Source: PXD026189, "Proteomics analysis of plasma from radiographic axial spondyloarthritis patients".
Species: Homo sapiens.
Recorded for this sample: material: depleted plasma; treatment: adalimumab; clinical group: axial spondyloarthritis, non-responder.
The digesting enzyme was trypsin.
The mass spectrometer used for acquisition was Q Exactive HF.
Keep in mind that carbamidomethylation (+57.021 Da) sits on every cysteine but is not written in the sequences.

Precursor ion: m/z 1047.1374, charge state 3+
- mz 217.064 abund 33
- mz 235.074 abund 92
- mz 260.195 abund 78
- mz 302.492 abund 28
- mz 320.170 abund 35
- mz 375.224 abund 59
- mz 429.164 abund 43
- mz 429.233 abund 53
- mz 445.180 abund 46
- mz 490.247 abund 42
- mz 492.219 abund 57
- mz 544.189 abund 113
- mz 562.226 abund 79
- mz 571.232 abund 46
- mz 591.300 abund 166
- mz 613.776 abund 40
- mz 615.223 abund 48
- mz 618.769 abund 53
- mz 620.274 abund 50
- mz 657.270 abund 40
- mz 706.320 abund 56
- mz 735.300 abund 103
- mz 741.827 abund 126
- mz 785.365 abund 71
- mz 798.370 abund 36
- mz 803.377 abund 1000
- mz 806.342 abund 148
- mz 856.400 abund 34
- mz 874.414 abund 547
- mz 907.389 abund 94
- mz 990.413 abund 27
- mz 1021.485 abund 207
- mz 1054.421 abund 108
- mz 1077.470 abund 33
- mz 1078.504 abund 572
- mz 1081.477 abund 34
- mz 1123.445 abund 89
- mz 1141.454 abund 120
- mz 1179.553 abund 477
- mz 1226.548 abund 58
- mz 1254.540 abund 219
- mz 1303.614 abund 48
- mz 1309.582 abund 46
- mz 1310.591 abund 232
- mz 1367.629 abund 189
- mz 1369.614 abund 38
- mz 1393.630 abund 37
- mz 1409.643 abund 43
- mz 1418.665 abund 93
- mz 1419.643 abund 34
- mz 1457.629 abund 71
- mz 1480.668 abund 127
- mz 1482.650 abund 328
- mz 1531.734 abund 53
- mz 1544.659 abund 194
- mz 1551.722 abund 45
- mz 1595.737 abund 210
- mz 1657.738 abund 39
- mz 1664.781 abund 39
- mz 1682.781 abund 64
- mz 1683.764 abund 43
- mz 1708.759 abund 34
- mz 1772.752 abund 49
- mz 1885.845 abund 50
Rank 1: YRGDQDATM[Oxidation]SILDISM[Oxidation]MTGFAPDTDDLK, 90%; YRGDQDATM[Oxidation]SILDISMM[Oxidation]TGFAPDTDDLK, 5%
These differ only in where the modification sits.
Modifications: oxidation on M9 and oxidation on M16 | Formula: C131H207N33O50S3 | Calculated monoisotopic mass: 3138.3832 Da | Mass error: +2.3 ppm | Explained intensity: 90% | Bond coverage: 24 of 27 | Protein match: Complement C3 (C3, P01024) | Residues whose order the peaks leave open: Y1-R2, G3-D4, L27-K28
Explained peaks under the best match:
m/z 217.064: internal M[Oxidation]S-H2O
m/z 235.074: internal M[Oxidation]S
m/z 260.195: y(2)+
m/z 320.170: b(2)+
m/z 375.224: y(3)+
m/z 429.164: internal PDTD
m/z 429.233: internal SILD
m/z 490.247: y(4)+
m/z 492.219: b(4)+
m/z 544.189: internal PDTDD
m/z 562.226: b(10)-H2O++
m/z 571.232: b(10)++
m/z 591.300: y(5)+
m/z 618.769: b(11)-H2O++
m/z 620.274: b(5)+
m/z 657.270: internal PDTDDL
m/z 706.320: y(6)+
m/z 735.300: b(6)+
m/z 741.827: b(13)++
m/z 785.365: y(7)-H2O+
m/z 798.370: b(14)++
m/z 803.377: y(7)+
m/z 806.342: b(7)+
m/z 856.400: y(8)-H2O+
m/z 874.414: y(8)+
m/z 907.389: b(8)+
m/z 1021.485: y(9)+
m/z 1054.421: b(9)+
m/z 1078.504: y(10)+
m/z 1123.445: b(10)-H2O+
m/z 1141.454: b(10)+
m/z 1179.553: y(11)+
m/z 1226.548: a(11)+
m/z 1254.540: b(11)+
m/z 1310.591: y(12)+
m/z 1367.629: b(12)+
m/z 1393.630: y(13)-CH4SO+
m/z 1457.629: y(13)+
m/z 1480.668: y(14)-CH4SO+
m/z 1482.650: b(13)+
m/z 1531.734: b(14)-CH4SO+
m/z 1544.659: y(14)+
m/z 1595.737: b(14)+
m/z 1657.738: y(15)+
m/z 1682.781: b(15)+
m/z 1772.752: y(16)+
m/z 1885.845: y(17)+